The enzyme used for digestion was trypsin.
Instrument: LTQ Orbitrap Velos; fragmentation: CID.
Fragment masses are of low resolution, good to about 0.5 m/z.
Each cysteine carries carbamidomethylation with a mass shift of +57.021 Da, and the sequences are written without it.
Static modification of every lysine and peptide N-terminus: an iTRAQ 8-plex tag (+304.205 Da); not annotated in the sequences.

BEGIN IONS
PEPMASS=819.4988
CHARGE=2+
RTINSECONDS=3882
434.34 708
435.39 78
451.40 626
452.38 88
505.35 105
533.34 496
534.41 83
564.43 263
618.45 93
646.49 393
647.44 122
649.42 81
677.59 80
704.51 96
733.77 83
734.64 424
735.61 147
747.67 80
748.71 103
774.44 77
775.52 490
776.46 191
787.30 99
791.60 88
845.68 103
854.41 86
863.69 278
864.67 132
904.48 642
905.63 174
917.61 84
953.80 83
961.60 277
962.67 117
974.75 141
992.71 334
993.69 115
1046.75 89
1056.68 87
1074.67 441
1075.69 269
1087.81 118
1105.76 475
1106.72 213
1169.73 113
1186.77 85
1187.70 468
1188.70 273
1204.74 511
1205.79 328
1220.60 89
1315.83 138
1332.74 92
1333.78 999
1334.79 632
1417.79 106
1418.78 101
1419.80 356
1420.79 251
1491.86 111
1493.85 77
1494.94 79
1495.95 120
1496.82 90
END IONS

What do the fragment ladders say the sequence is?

For the precursor at m/z 819.4988 in charge state 2+, the neutral mass is 1636.983 Da.

The y series is read from the C-terminus and starts from water plus a proton (19.018):
y1 451.40: +432.38 = K(+304.21)
y2 564.43: +113.03 = L/I
y3 677.59: +113.16 = L/I
y4 734.64: +57.05 = G
y5 863.69: +129.05 = E
y6 992.71: +129.02 = E
y7 1105.76: +113.05 = L/I
y8 1204.74: +98.98 = V
Whole peptide (MH+) minus the last y ion: 433.25 = E with the terminal +304.21

Take a proton (1.007) as the start and read the b series from the N-terminus:
b1 434.34: +433.33 = E with the terminal +304.21
b2 533.34: +99.00 = V
b3 646.49: +113.15 = L/I
b4 775.52: +129.03 = E
b5 904.48: +128.96 = E
b6 961.60: +57.12 = G
b7 1074.67: +113.07 = L/I
b8 1187.70: +113.03 = L/I
Mass difference, last b ion to MH+ minus H2O: 432.28 = K(+304.21)

The peptide that matches is EVLEEGLLK, with a calculated mass of 1636.986 Da. Note that the steps do not separate L from I.

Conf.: 99%
Labelled peaks: 434.34 is b1 | 904.48 is b5 | 451.40 is y1 | 1204.74 is y8 | 533.34 is b2 | 775.52 is b4 | 1105.76 is y7 | 1187.70 is b8 | 1074.67 is b7 | 734.64 is y4 | 646.49 is b3 | 992.71 is y6 | 1205.79 is y8 13C | 863.69 is y5 | 961.60 is b6 | 1188.70 is b8 13C | 1075.69 is b7 13C | 564.43 is y2 | 1106.72 is y7 13C | 776.46 is b4 13C | 905.63 is b5 13C | 735.61 is y4 13C | 864.67 is y5 13C | 647.44 is b3 13C | 962.67 is b6 13C | 993.69 is y6 13C | 1169.73 is b8-H2O | 505.35 is a2 | 618.45 is a3 | 452.38 is y1 13C | 1056.68 is b7-H2O | 1186.77 is y8-H2O | 534.41 is b2 13C | 677.59 is y3 | 435.39 is b1 13C